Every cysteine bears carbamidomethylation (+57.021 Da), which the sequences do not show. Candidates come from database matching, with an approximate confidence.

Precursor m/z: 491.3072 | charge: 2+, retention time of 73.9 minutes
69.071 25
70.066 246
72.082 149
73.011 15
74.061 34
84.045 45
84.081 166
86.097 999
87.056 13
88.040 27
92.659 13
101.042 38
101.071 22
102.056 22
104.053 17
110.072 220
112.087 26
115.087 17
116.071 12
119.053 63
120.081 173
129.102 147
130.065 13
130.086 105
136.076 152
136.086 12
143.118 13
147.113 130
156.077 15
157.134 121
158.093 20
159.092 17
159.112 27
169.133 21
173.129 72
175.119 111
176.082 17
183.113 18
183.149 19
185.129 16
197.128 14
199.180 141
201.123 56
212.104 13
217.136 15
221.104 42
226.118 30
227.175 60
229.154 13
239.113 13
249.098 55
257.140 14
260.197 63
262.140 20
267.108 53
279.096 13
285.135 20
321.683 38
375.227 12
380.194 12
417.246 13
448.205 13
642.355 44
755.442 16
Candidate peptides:
1) LILPQLER, probability 95%
Mods: none | Molecular formula: C45H80N12O12 | Precursor mass error: -2.1 ppm | Matched intensity: 44% | Bonds covered: 4 of 7 | From protein: DNA ligase 4 (LIG4, P49917) | Species: Homo sapiens | Neutral mass: 980.600 Da | Residues the ladder does not order: P4-Q5, L6-E7
Interpreted peaks: 86.097 -> imm L/I; 70.066 -> imm P; 199.180 -> a2; 175.119 -> y1; 227.175 -> b2; 84.045 -> imm E-18; 642.355 -> y5; 321.683 -> y5^2; 226.118 -> PQ internal; 112.087 -> imm R-17; 102.056 -> imm E; 101.071 -> imm Q; 158.093 -> y1-17; 755.442 -> y6; 417.246 -> y3

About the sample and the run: The analysed material came from Homo sapiens. Experimental condition: strain: MO3.13 oligodendroglial cell line; material: cells; treatment: untreated control; medium: DMEM high glucose with 10% FBS. The proteins underwent trypsin digestion. Spectra from Q Exactive, fragmentation method HCD.